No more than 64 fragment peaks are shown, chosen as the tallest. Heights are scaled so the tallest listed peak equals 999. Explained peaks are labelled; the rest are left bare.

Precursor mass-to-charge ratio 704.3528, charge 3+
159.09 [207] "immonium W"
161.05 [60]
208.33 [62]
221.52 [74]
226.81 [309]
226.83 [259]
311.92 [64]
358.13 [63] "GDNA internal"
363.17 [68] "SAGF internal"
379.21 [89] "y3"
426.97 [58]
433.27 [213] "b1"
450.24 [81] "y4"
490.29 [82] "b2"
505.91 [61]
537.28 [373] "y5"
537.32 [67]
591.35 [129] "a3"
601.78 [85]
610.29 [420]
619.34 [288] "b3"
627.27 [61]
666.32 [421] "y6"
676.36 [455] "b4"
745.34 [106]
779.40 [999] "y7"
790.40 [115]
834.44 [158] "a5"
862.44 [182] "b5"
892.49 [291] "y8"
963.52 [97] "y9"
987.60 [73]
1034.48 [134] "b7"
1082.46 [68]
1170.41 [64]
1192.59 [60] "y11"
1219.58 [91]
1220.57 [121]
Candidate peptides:
* (tmtpro)-QGEGWGDNAILESAGFR | 99%
PTMs: a TMTpro tag on the N-terminus | Chemical formula: C86[13C]7H140N24[15N]2O30 | Share of listed intensity explained: 66% | Bond coverage: 14 of 16 | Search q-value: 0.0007 | From protein: Solute-binding protein family 3/N-terminal domain-containing protein (Bd1343, Q6MNB6) | Taxon: Bdellovibrio bacteriovorus

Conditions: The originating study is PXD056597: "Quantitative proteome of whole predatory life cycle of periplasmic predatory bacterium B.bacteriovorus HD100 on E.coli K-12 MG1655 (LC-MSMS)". The sample under study is from Bdellovibrio bacteriovorus HD100. Conditions of this sample: strain: HD100 and K-12 MG1655; material: cell pellet; genotype: wild type; medium: Ca/HEPES buffer. Proteolysis: trypsin. The mass spectrometer was Orbitrap Fusion Lumos.